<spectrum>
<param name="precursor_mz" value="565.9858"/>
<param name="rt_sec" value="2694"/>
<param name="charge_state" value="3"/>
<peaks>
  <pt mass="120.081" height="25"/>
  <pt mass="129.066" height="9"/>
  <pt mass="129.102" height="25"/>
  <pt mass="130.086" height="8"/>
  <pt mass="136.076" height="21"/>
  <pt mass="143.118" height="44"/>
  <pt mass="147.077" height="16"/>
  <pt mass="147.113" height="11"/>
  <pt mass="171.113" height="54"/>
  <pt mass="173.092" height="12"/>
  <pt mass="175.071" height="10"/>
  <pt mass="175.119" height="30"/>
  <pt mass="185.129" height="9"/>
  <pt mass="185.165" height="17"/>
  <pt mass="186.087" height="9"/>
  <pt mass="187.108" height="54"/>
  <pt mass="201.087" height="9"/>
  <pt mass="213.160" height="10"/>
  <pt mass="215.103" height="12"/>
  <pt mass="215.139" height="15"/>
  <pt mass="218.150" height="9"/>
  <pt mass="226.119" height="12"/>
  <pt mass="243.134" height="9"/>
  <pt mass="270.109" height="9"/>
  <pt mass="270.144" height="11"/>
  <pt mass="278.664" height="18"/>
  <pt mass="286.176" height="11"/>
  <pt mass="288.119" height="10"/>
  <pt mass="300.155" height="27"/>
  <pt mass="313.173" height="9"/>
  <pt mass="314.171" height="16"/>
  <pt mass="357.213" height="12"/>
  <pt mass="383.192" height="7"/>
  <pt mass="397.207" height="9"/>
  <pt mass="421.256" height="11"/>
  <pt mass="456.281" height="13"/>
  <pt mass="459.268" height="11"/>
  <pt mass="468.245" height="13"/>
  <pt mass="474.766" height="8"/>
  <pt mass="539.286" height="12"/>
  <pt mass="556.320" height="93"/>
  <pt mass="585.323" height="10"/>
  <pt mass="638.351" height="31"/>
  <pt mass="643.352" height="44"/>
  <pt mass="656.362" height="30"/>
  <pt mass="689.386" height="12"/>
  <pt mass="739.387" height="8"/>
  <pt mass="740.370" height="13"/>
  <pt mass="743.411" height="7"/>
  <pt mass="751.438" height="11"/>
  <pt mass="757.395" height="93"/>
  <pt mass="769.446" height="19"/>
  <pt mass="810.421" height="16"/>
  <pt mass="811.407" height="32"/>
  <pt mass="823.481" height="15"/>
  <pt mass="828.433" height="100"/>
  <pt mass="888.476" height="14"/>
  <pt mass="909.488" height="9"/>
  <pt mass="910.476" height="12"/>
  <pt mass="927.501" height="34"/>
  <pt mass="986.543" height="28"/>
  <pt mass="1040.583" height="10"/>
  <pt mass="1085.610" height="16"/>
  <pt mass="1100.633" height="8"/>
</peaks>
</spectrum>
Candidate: VAELATALVANSPNAVR, probability 99%
PTMs: none
Precursor error: +2.4 ppm
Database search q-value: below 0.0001
Protein: Enoyl-CoA hydratase/carnithine racemase (H16_A0179, Q0KF90)
Residues: 193-209
Order not shown by the fragments: V1-A2, L4-T6, N14-V16
Peak identities: [(143.118, "a(2)"), (171.113, "b(2)"), (173.092, "AT internal"), (175.119, "y(1)"), (185.129, "LA internal"), (185.165, "LV-CO internal"), (186.087, "AN internal"), (201.087, "AE internal"), (213.160, "LV internal"), (215.139, "EL-CO internal"), (243.134, "EL internal"), (278.664, "y(5)++"), (286.176, "LAT internal"), (300.155, "b(3)"), (313.173, "y(6)-H2O++"), (314.171, "AEL internal"), (357.213, "LATA internal"), (459.268, "y(4)"), (556.320, "y(5)"), (585.323, "b(6)"), (638.351, "b(7)-H2O"), (643.352, "y(6)"), (656.362, "b(7)"), (739.387, "y(7)-H2O"), (740.370, "y(7)-NH3"), (751.438, "b(8)-H2O"), (757.395, "y(7)"), (769.446, "b(8)"), (810.421, "y(8)-H2O"), (811.407, "y(8)-NH3"), (828.433, "y(8)"), (909.488, "y(9)-H2O"), (910.476, "y(9)-NH3"), (927.501, "y(9)"), (1040.583, "y(10)")]

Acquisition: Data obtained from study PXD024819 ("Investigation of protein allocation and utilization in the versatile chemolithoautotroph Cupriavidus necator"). The sample comes from Cupriavidus necator H16. Conditions of this sample: strain: H16 (DSM 428); genome: GCA_000009285.2; material: whole cells; setting: chemostat steady state; medium: minimal medium, ammonium limitation (fructose carbon source); dilution rate: 0.20 per hour. Digestion enzyme: trypsin. Run on Q Exactive HF, fragmented with HCD.